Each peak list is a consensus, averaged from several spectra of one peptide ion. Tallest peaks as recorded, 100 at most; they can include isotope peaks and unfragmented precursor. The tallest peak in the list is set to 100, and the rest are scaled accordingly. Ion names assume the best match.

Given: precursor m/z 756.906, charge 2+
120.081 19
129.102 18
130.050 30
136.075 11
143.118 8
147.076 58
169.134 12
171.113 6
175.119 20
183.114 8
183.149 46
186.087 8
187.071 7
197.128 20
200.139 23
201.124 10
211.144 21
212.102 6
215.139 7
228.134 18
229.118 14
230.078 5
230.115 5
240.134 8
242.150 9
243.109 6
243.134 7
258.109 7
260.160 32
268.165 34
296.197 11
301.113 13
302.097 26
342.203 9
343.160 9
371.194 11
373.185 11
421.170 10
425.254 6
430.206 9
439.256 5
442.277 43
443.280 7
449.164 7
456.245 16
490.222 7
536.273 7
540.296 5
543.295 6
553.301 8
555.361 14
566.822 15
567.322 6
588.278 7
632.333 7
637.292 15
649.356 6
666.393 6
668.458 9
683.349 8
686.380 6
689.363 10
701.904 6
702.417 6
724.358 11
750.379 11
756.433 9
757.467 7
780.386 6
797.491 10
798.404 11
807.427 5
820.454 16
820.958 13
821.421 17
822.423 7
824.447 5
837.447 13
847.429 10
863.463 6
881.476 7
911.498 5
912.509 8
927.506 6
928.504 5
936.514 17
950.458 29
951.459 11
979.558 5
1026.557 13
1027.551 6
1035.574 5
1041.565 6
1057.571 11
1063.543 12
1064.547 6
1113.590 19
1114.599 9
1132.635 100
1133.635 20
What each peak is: 120.081 is imm F; 130.050 is y1-NH3; 147.076 is y1; 201.124 is a2; 229.118 is b2; 242.150 is y2-H2O; 243.134 is y2-NH3; 260.160 is y2; 268.165 is int PIG; 342.203 is b3; 343.160 is int DLN; 371.194 is y3-NH3; 373.185 is int PFQ; 430.206 is int GPFQ; 456.245 is b4; 536.273 is b5-NH3; 553.301 is b5; 632.333 is y5; 649.356 is b6-NH3; 689.363 is y6; 807.427 is b8-NH3; 824.447 is b8; 847.429 is y8; 863.463 is b9-H2O; 881.476 is b9; 1057.571 is y10
Candidates, best first:
1. LDLNPIGTGPFQLQ (confidence 99%)
Modified residues: none
Theoretical neutral mass: 1511.7984 Da
Backbone bonds with an ion: 9 of 13
Source protein: Dipeptide-binding protein (dppA, P23847)
Position in protein: 203-216
Order not shown by the fragments: L1-D2, G7-T8, P10-Q12

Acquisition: The biological source of the sample is Escherichia coli. Frag. method: HCD.